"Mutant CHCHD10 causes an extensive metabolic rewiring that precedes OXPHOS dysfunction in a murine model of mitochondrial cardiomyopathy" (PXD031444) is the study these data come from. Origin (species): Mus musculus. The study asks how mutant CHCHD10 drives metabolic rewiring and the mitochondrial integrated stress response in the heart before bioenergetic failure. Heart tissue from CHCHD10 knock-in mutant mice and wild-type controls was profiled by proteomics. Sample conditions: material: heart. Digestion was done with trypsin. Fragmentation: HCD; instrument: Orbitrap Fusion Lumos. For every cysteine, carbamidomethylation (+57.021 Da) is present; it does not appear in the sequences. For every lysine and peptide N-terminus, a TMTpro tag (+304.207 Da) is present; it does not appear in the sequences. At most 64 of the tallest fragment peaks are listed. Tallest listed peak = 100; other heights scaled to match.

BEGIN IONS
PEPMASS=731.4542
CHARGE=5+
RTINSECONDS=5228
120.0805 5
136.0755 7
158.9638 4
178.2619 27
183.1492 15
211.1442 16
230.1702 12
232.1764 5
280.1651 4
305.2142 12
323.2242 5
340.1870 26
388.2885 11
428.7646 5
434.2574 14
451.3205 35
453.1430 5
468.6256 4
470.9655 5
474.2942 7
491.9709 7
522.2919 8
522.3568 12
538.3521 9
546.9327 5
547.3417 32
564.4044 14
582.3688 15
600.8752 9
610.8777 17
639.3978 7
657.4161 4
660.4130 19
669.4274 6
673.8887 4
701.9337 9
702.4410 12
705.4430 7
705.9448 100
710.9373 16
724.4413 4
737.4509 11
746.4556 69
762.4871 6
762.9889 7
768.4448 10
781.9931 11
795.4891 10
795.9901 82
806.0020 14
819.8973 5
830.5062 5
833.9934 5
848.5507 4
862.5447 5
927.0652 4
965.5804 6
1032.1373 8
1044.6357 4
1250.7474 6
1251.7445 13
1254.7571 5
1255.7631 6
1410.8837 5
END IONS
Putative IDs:
1. EIPSKGVTAVPLEISLPLKETSK | 0.99
Modifications: only the fixed ones; Error: +4.7 ppm; Backbone bonds with an ion: 19 of 22; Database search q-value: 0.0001; Taxon: Mus musculus; Residues the ladder does not order: P3-K5, P11-L12
Assignments:
- 183.1492: internal IP-CO
- 211.1442: internal IP
- 305.2142: whole tag
- 340.1870: internal PLE
- 434.2574: b1
- 451.3205: y1
- 470.9655: y7 3+
- 538.3521: y2
- 547.3417: b2
- 582.3688: b5 2+
- 600.8752: y5 2+
- 610.8777: b6 2+
- 639.3978: y3
- 657.4161: y6 2+
- 660.4130: b7 2+
- 701.9337: b8-H2O 2+
- 702.4410: b8-H2O 2+ isotope
- 705.9448: y7 2+
- 710.9373: b8 2+
- 737.4509: b9-H2O 2+
- 746.4556: b9 2+
- 762.4871: y8 2+
- 762.9889: y8 2+ isotope
- 768.4448: y4
- 795.9901: b10 2+
- 806.0020: y9 2+
- 862.5447: y10 2+
- 927.0652: y11 2+
- 965.5804: b13 2+
- 1032.1373: y13 2+
- 1410.8837: y7